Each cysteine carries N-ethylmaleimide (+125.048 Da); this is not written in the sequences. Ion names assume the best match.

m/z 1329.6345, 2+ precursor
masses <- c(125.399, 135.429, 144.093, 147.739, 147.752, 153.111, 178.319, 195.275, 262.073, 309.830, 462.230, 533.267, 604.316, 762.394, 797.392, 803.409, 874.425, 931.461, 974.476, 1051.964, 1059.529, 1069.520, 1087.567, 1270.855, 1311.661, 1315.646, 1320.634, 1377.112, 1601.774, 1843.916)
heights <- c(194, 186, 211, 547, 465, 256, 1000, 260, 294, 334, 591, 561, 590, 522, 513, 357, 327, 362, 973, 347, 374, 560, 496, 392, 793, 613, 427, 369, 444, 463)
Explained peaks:
y6: 462.230
y7: 533.267
y8: 604.316
y11: 803.409
y12: 874.425
y13: 931.461
y15: 1059.529
y19: 1315.646
y23: 1601.774
b10-H2O: 797.392
precursor-H2O 2+: 1320.634
ID: GGALSGLMGAGGGAGASAGAGAGAGAGAAAAGGSGGK (confidence 0.90)
Mods: none | Calculated mass: 2657.2576 Da | Error: -1.2 ppm | Cleavages seen: 9 of 36 | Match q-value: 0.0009 | Neutral mass: 2657.254 Da

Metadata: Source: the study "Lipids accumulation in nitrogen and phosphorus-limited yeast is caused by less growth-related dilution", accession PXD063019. Species in the dataset: Yarrowia lipolytica and Rhodotorula toruloides. Sample conditions: strain: IFO0880; material: cells; method: label-free data-dependent acquisition, Orbitrap Fusion Lumos. Proteins were proteolysed with trypsin. Tandem mass spectra were obtained by HCD.